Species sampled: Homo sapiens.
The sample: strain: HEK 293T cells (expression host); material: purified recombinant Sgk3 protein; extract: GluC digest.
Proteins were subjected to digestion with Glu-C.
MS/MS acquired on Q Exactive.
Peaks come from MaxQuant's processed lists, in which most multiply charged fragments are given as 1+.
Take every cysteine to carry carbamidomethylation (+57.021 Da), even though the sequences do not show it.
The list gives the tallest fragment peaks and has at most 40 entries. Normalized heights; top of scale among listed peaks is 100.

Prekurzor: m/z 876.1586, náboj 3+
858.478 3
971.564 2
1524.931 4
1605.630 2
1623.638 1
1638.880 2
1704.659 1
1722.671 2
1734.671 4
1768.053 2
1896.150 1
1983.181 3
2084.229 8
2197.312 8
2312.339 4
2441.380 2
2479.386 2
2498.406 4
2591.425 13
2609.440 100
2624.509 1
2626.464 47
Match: QGEDITSKKDRGVLKIVKRVGNGE, probability 99%
Elemental formula: C111H196N36O37
Mass error: -0.9 ppm
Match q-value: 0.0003
Protein match: Peptidyl-prolyl cis-trans isomerase FKBP5 (FKBP5, Q13451)
Protein positions: 21-44
Species: Homo sapiens
Observed mass: 2625.454 Da
Order not fixed by the main ion series: K9-D10, R11-K15, V17-E24
Ion assignments: 858.478 -> y8; 971.564 -> y9; 1524.931 -> y14; 1638.880 -> b15-17; 1768.053 -> y16; 1896.150 -> y17; 1983.181 -> y18; 2084.229 -> y19; 2197.312 -> y20; 2312.339 -> y21; 2441.380 -> y22; 2498.406 -> y23; 2626.464 -> p